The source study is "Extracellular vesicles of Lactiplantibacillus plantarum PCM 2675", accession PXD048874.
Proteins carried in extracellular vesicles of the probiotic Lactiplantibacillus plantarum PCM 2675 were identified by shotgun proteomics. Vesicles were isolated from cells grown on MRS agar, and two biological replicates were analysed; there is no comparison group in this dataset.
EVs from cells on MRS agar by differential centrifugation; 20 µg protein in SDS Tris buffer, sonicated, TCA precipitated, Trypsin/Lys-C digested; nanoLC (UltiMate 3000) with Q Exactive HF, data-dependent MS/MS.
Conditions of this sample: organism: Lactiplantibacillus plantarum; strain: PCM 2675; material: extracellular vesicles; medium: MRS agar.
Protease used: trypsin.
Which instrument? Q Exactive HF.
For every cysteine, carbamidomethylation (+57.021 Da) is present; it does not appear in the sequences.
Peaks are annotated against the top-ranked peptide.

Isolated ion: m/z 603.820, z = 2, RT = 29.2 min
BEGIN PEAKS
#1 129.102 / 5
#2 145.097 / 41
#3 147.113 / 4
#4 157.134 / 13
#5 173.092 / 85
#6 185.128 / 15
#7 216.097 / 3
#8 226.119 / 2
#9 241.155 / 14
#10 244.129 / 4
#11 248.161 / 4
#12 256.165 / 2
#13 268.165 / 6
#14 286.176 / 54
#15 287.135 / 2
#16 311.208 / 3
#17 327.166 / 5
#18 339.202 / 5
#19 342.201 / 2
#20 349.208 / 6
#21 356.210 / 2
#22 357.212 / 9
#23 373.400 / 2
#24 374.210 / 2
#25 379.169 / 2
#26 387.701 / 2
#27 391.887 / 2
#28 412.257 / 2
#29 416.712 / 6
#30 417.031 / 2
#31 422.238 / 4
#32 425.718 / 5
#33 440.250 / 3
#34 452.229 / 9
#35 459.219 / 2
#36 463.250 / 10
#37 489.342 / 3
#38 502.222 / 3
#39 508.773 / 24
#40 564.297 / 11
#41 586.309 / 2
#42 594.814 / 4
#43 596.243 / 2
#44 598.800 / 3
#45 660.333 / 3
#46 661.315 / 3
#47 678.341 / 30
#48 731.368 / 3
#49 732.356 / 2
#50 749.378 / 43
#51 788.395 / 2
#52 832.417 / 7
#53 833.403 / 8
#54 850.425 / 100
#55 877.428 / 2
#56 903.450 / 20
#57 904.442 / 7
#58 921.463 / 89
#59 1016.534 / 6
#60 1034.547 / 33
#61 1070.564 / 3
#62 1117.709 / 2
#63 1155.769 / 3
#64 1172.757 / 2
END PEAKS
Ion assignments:
y1 147.113
y2 248.161
y3 349.208
y4 463.250
y5 564.297
y6 678.341
y7 749.378
y8 850.425
y8(2+) 425.718
y9 921.463
y10 1034.547
b2 173.092
b3 286.176
b4 357.212
y1-H2O 129.102
y6-H2O 660.333
y6-NH3 661.315
y7-H2O 731.368
y7-NH3 732.356
y8-H2O 832.417
y8-NH3 833.403
y8-H2O(2+) 416.712
y9-H2O 903.450
y9-NH3 904.442
y9-H2O(2+) 452.229
y10-H2O 1016.534
y10-H2O(2+) 508.773
b3-H2O 268.165
b4-H2O 339.202
b5-H2O 440.250
a2 145.097
prec-H2O(2+) 594.814
int AL-CO 157.134
int AL 185.128
int NT 216.097
int ATA-H2O 226.119
int ATA 244.129
int ALA 256.165
int TAN 287.135
First choice: TALATANTNTTK (prob. 99%)
Formula: C49H87N15O20
Calculated monoisotopic mass: 1205.6252 Da
Explained intensity: 91%
Observed mass: 1205.625 Da
Residues the ladder does not order: T1-A2